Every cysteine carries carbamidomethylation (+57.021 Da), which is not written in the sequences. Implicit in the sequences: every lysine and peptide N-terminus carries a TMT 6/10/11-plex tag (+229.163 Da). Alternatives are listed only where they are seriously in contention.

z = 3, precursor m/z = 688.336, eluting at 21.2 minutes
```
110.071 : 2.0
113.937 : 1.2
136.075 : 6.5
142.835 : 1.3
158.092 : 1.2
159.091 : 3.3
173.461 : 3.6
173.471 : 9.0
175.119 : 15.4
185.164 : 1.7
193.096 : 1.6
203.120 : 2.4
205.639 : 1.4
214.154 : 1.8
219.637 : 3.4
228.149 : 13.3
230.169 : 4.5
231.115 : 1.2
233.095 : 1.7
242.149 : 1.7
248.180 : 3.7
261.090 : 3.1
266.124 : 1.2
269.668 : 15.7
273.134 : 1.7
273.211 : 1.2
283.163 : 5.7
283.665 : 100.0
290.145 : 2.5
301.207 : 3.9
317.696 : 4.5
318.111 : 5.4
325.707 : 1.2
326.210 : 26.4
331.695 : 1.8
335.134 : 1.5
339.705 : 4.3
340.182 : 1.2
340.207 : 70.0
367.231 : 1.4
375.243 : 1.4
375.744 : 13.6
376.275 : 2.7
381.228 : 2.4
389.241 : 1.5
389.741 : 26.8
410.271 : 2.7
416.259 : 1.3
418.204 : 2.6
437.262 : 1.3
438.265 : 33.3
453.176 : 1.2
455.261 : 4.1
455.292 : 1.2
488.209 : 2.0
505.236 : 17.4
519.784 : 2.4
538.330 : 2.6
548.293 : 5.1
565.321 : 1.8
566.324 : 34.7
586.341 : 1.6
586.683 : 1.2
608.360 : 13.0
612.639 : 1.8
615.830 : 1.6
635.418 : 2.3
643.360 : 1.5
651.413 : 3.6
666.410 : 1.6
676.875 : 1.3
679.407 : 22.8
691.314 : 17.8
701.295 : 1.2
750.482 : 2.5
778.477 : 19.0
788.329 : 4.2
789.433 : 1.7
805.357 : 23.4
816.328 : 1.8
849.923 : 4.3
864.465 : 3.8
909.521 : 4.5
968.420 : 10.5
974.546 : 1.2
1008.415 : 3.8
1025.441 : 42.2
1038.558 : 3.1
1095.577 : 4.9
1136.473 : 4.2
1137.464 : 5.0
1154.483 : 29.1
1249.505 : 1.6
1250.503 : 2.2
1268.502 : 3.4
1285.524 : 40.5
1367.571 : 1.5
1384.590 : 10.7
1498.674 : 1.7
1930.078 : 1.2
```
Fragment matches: 175.119 [y1], 290.145 [y2], 418.204 [y3], 505.236 [y4], 691.314 [y5], 805.357 [y6], 968.420 [y7], 1025.441 [y8], 1154.483 [y9], 1285.524 [y10], 1384.590 [y11], 301.207 [b1], 438.265 [b2], 219.637 [b2++], 566.324 [b3], 283.665 [b3++], 679.407 [b4], 340.207 [b4++], 778.477 [b5], 389.741 [b5++], 909.521 [b6], 455.261 [b6++], 1038.558 [b7], 519.784 [b7++], 1095.577 [b8], 548.293 [b8++], 158.092 [y1-NH3], 488.209 [y4-NH3], 788.329 [y6-NH3], 1008.415 [y8-NH3], 1136.473 [y9-H2O], 1137.464 [y9-NH3], 1268.502 [y10-NH3], 1367.571 [y11-NH3], 331.695 [b4-NH3++], 381.228 [b5-NH3++], 273.211 [a1], 410.271 [a2], 538.330 [a3], 651.413 [a4], 750.482 [a5], 203.120 [internal-VM-CO], 214.154 [internal-QL-CO], 231.115 [internal-VM], 233.095 [internal-ME-CO], 242.149 [internal-QL], 261.090 [internal-ME], 266.124 [internal-HQ], 318.111 [internal-MEG], 335.134 [internal-GYN], 110.071 [H immonium], 136.075 [Y immonium], 159.091 [W immonium], 230.169 [tag ion]
Peptide call: AHQLVMEGYNWSQDR
How sure: 0.99
Calculated monoisotopic mass: 2061.9893 Da
Matched intensity: 79%
Cleavages seen: 14 of 14
From protein: Serine/threonine-protein phosphatase (CTHT_0034640, G0S6E6)
Taxon: Chaetomium thermophilum
Neutral mass: 2061.986 Da

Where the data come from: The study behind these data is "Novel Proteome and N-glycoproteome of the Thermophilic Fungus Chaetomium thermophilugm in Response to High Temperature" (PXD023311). Sample source (organism): Thermochaetoides thermophila. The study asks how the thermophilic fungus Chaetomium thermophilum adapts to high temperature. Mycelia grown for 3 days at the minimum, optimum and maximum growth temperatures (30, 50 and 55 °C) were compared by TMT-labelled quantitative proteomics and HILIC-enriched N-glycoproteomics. The sample: strain: CGMCC 3.17990; material: mycelium; medium: CCM medium; time: 3 days growth; temperature: 30, 50 and 55 °C mixed in one TMT set; fraction: 4. Protease: trypsin. For these measurements the instrument was Q Exactive Plus and fragmentation was done by HCD.